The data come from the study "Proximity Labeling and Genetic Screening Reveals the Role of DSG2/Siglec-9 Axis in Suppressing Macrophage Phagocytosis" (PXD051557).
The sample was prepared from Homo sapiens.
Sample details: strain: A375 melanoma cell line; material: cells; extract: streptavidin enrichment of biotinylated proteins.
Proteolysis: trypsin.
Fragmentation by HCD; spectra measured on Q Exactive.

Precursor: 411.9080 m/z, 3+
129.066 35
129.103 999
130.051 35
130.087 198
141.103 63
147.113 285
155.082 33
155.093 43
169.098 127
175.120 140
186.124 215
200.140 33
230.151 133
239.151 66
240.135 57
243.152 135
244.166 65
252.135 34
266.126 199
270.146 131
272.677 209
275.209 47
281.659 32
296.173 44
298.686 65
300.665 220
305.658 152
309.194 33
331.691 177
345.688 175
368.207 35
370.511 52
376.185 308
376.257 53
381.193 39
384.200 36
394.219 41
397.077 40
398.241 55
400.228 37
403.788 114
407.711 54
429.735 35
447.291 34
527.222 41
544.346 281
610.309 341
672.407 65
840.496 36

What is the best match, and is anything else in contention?
HQKPAGAPATKK
Conf.: 0.99
Competing matches: none in contention

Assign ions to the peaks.
147.113 = y1; 275.209 = y2; 376.257 = y3; 447.291 = y4; 544.346 = y5; 272.677 = y5++; 672.407 = y7; 840.496 = y9; 266.126 = b2; 394.219 = b3; 281.659 = b5++; 345.688 = b7++; 429.735 = b9++; 129.103 = y1-H2O; 130.087 = y1-NH3; 240.135 = int. APA; 252.135 = int. PAT-H2O; 270.146 = int. PAT; 398.241 = int. PATK

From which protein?
Signal recognition particle subunit SRP72 (SRP72, O76094), residues 646 to 657.